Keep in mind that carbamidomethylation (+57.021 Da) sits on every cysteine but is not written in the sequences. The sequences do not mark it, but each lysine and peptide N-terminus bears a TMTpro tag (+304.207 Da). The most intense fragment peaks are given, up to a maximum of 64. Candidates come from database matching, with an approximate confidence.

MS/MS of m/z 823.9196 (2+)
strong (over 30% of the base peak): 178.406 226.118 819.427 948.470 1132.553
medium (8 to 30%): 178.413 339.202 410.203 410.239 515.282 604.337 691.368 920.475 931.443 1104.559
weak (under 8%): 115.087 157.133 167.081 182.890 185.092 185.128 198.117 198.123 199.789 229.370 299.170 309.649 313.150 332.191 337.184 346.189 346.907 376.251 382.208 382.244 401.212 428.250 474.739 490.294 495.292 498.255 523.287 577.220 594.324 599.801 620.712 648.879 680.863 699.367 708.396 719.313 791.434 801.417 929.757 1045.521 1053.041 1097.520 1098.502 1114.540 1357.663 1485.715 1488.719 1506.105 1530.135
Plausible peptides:
1. ANNSQEPSPQLAS (very strong)
Mods: only the fixed ones | Molecular formula: C62[13C]7H112N18[15N]2O26 | Mass error: +0.9 ppm | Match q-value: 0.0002 | Taxon: Homo sapiens | Neutral mass: 1645.825 Da | Peptide ends: one end was not made by the enzyme
Assigned peaks: 948.47 is b6; 226.12 is int(PQ); 1132.55 is b8; 819.43 is b5; 339.20 is int(PQL); 515.28 is y5; 410.20 is int(PSPQ); 691.37 is b4; 920.48 is a6; 931.44 is b6-NH3; 604.34 is b3; 410.24 is int(PQLA); 1104.56 is a8; 1114.54 is b8-H2O; 198.12 is int(PQ-CO); 523.29 is int(PSPQL); 376.25 is b1; 490.29 is b2; 801.42 is b5-H2O; 791.43 is a5; 1357.66 is b10; 594.32 is int(PSPQLA); 185.09 is int(PS); 699.37 is y7; 313.15 is int(SPQ); 185.13 is int(LA); 167.08 is int(PS-H2O); 1045.52 is b7; 498.26 is y5-NH3; 157.13 is int(LA-CO)

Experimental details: Sample origin: Homo sapiens. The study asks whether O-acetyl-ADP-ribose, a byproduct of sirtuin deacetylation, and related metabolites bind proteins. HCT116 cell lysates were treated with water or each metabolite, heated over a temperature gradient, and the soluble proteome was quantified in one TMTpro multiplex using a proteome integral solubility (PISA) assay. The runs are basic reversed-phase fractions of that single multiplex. Experimental condition: strain: HCT116; material: cell lysate; extract: soluble fraction after 48-58 °C heat gradient; multiplexed treatments: water control, O-acetyl-ADP-ribose, ADP-ribose, nicotinamide, NAD, AMP (1 mM each). The proteins were cleaved with trypsin. Data were collected with HCD fragmentation on Orbitrap Fusion Lumos.